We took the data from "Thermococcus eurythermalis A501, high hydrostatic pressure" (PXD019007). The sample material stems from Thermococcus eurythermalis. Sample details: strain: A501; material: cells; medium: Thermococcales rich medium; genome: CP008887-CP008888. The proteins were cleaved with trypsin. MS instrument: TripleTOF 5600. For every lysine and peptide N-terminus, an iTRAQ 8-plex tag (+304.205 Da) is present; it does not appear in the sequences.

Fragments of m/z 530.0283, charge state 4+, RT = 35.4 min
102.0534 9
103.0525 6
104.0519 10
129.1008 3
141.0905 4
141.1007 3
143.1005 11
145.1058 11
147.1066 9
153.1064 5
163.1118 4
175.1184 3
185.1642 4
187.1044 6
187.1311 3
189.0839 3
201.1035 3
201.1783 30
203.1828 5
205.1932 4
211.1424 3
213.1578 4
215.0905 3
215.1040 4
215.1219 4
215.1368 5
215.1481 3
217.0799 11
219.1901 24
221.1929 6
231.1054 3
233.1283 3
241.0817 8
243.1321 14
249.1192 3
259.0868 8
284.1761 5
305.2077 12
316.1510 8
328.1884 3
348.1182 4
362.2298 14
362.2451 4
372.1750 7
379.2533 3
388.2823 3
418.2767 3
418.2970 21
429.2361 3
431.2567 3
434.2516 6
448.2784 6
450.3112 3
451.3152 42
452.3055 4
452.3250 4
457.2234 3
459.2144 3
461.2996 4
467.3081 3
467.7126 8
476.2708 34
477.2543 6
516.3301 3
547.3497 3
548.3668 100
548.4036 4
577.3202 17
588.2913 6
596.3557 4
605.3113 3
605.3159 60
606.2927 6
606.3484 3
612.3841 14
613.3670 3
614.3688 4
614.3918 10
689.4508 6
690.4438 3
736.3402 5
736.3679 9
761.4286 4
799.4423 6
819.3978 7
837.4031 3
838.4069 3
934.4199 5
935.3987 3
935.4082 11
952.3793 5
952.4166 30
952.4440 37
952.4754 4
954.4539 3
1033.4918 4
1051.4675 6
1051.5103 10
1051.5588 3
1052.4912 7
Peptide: GNEMTDVLEEFPK 0.99
PTMs: only the fixed ones
Formula: C79[13C]14H149N21[15N]2O30S
Calculated monoisotopic mass: 2116.0972 Da
Mass error: -6.2 ppm
Matched intensity: 52%
Bond coverage: 10 of 12
From protein: A-type ATP synthase subunit A (atpA, A0A097QSG0)
Organism: Thermococcus eurythermalis
Residues whose order the peaks leave open: E9-F11
Annotated peaks: 102.0534 = imm. E; 104.0519 = imm. M; 185.1642 = int. VL-CO; 189.0839 = int. TD-CO; 213.1578 = int. VL; 215.1368 = int. LE-CO; 217.0799 = int. TD; 243.1321 = int. LE; 316.1510 = int. TDV; 348.1182 = int. MTD; 362.2298 = b1+; 372.1750 = int. LEE; 448.2784 = a2+; 451.3152 = y1+; 457.2234 = int. DVLE; 476.2708 = b2+; 477.2543 = y5++; 548.3668 = y2+; 577.3202 = a3+; 588.2913 = b3-NH3+; 605.3159 = b3+; 736.3679 = b4+; 819.3978 = b5-H2O+; 837.4031 = b5+; 838.4069 = b5+ iso1; 934.4199 = b6-H2O+; 935.4082 = b6-NH3+; 952.4440 = b6+; 1033.4918 = b7-H2O+; 1051.5103 = b7+